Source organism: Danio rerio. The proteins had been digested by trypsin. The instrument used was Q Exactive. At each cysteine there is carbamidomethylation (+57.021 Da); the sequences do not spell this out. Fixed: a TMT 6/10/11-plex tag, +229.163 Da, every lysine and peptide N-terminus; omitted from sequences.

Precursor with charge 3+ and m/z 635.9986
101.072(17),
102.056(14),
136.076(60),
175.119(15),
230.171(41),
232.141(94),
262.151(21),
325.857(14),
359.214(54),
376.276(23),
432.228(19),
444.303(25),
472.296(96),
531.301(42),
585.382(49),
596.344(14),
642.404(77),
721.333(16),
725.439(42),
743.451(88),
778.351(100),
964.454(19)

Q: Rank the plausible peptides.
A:
* EILGTAQSVGCTIDGR	0.99

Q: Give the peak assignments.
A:
- 175.119: y1
- 232.141: y2
- 721.333: y6
- 778.351: y7
- 964.454: y9
- 359.214: b1
- 472.296: b2
- 585.382: b3
- 642.404: b4
- 743.451: b5
- 725.439: b5-H2O
- 444.303: a2
- 101.072: immonium Q
- 102.056: immonium E
- 230.171: tag ion

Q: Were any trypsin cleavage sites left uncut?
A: Zero missed sites.